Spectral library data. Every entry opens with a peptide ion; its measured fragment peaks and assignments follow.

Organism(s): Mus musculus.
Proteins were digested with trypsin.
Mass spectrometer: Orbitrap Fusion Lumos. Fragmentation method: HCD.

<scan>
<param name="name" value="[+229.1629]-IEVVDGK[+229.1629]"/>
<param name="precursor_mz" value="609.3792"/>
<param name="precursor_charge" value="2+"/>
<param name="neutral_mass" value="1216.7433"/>
<mz>120.081 136.076 153.110 154.107 159.092 169.097 173.128 178.202 185.165 201.123 207.113 211.144 228.154 230.170 235.108 244.129 274.119 315.259 328.254 343.254 348.192 374.260 376.276 414.292 429.266 433.297 445.297 472.297 473.329 475.308 477.324 521.292 548.326 557.324 571.365 573.356 574.376 588.392 630.367 643.372 647.392 670.433 671.367 673.445 675.365 703.418 744.481 746.461 756.455 761.435 784.451 785.460 804.466 860.491 875.502 897.534 929.524 988.585 1042.600 1045.611 1059.624 1060.622 1062.633 1063.631</mz>
<height>10 26 10 10 9 8 12 75 15 8 42 6 11 100 75 6 12 24 6 29 31 17 49 10 16 27 9 20 82 6 6 10 10 19 12 13 10 33 15 9 9 8 53 10 8 6 9 8 16 11 23 28 16 6 44 8 32 20 7 9 31 44 44 58</height>
<annotation>"" "" "" "" "" "" "" "" "" "" "" "" "" "intact tag" "" "" "" "a1" "" "b1" "" "" "y1" "" "" "y2" "" "b2" "" "" "" "" "y3" "" "b3" "" "" "" "y4-NH3" "" "y4" "b4" "" "" "" "" "" "y5" "" "" "" "b5" "" "" "y6" "" "" "" "" "" "" "" "" ""</annotation>
</scan>
Confidence: 99%

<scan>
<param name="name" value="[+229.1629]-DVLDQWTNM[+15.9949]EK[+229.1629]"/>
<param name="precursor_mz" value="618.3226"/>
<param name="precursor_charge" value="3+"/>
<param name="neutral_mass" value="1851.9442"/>
<mz>132.081 133.061 153.066 159.092 178.198 178.204 181.061 187.087 198.087 229.118 230.170 244.093 251.066 262.086 273.213 294.682 313.244 326.681 334.676 336.693 343.190 345.197 375.703 376.276 384.708 393.713 416.270 444.266 462.245 462.747 487.308 505.318 515.303 529.354 557.349 574.376 588.355 600.391 631.361 652.353 672.376 685.371 689.403 702.398 749.368 766.396 772.439 785.433 786.420 800.434 803.445 821.945 832.415 850.423 857.456 867.443 914.479 940.493 941.495 958.513 959.515 986.513 987.515 1070.553</mz>
<height>5 3 2 74 2 10 4 3 3 2 24 3 2 3 4 3 2 3 4 2 3 23 2 49 3 5 12 40 3 4 13 38 4 6 34 4 20 3 3 11 100 11 16 30 3 13 18 2 8 75 18 4 2 2 4 8 2 8 9 7 8 3 5 4</height>
<annotation>"" "" "" "immonium W" "" "" "" "" "" "int(LD)" "intact tag" "int(DQ)" "" "int(NM[+15.9949])" "" "y3-CH4SO^2" "" "y3^2" "" "" "" "b1" "" "y1" "" "" "a2" "b2" "" "" "y2-H2O" "y2" "" "a3" "b3" "" "y3-CH4SO" "" "" "y3" "b4" "" "" "y4-CH4SO" "y4-NH3" "y4" "a5" "" "" "b5" "y5-CH4SO" "" "" "y5-NH3" "" "y5" "" "" "" "a6" "a6 isotope" "b6" "" ""</annotation>
</scan>
Confidence: 99%

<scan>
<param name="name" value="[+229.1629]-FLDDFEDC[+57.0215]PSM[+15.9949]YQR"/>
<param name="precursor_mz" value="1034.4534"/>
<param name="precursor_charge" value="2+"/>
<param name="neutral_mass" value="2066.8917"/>
<mz>120.081 136.076 175.119 178.201 185.139 229.129 230.170 286.151 303.177 349.244 377.239 449.215 462.328 464.225 466.241 490.323 523.262 549.278 605.350 716.337 720.376 733.363 839.450 867.445 876.370 893.393 957.392 958.393 960.429 969.496 993.950 996.487 997.491 1002.955 1008.420 1009.422 1027.442 1111.514 1112.517 1137.462 1138.465 1180.537 1181.539 1213.509 1243.549 1244.553 1271.545 1272.548 1284.532 1285.534 1399.558 1400.560 1456.632 1514.583 1515.587 1539.668 1627.667 1628.670 1648.721 1775.739 1829.754 1832.760 1846.776 1849.783</mz>
<height>4 5 16 18 4 13 47 6 4 19 32 5 4 6 7 11 11 3 31 6 48 11 4 11 8 59 4 4 7 4 7 11 12 100 8 8 4 35 39 3 5 4 5 4 6 10 11 17 16 33 11 25 5 5 12 4 4 16 5 7 5 5 16 15</height>
<annotation>"immonium F" "immonium Y" "y1" "" "" "" "intact tag" "y2-NH3" "y2" "a1" "b1" "y3-NH3" "a2" "" "y3" "b2" "" "y4-CH4SO" "b3" "" "b4" "y6-CH4SO" "a5" "b5" "" "y7-CH4SO" "y7" "y7 isotope" "" "" "" "b6" "b6 isotope" "" "y8-CH4SO" "y8-CH4SO isotope" "" "b7" "b7 isotope" "y9-CH4SO" "y9-CH4SO isotope" "" "" "" "a8" "a8 isotope" "b8" "" "y10-CH4SO" "" "y11-CH4SO" "" "" "y12-CH4SO" "" "" "y13-CH4SO" "" "" "" "" "" "" ""</annotation>
</scan>
Confidence: 99%